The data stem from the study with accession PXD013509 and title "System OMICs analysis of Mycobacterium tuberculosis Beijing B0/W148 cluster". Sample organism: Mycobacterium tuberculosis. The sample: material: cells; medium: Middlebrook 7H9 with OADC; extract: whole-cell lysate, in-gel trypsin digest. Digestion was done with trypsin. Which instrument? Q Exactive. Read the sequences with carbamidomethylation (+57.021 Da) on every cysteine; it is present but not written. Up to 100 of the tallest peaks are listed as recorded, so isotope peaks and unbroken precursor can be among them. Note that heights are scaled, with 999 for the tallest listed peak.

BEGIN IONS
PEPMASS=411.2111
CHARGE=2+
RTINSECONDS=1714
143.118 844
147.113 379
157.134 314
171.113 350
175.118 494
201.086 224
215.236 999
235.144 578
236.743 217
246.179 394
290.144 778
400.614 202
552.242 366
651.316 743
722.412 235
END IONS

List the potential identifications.
AVVFDDR
Estimated confidence: 99%

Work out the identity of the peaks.
143.118 a2+, 290.144 y2+, 651.316 y5+, 175.118 y1+, 552.242 y4+, 171.113 b2+